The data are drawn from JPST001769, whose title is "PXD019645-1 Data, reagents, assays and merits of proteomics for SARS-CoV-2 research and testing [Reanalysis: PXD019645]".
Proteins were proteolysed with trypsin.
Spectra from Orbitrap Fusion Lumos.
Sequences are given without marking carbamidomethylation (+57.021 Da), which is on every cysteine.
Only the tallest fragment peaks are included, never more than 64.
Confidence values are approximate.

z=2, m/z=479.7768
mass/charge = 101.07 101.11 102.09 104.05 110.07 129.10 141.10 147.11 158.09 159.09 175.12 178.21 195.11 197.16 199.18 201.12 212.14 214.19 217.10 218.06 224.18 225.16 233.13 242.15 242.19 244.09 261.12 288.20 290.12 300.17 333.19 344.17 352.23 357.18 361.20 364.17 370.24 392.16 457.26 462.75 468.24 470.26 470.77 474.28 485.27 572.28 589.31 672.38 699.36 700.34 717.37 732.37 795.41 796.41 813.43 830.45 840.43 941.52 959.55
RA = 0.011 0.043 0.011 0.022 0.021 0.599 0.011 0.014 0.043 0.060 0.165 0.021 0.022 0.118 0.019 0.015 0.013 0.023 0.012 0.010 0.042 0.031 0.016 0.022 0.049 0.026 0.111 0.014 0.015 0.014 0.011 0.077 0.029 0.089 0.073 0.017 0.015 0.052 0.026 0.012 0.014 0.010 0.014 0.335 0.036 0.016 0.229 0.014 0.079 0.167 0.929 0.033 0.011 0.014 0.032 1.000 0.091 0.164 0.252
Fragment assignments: 101.07 [immonium Q], 101.11 [a1], 158.09 [y1-17], 159.09 [immonium W], 175.12 [y1], 214.19 [a2], 224.18 [b2-18], 225.16 [b2-17], 242.15 [internal LQ], 242.19 [b2], 244.09 [internal QD], 300.17 [internal LW], 344.17 [y2-17], 352.23 [b3-18], 357.18 [internal LQD], 361.20 [y2], 370.24 [b3], 457.26 [y3-17], 468.24 [b4-17], 470.26 [internal LQDL], 470.77 [precursor-18^2], 474.28 [y3], 485.27 [b4], 572.28 [y4-17], 589.31 [y4], 699.36 [y5-18], 700.34 [y5-17], 717.37 [y5], 830.45 [y6]
What it could be:
1. KLQDLWR | high, 99%
Molecular formula: C44H71N13O11
Intensity explained: 67%
Cleavages seen: 6 of 6
Neutral mass: 957.539 Da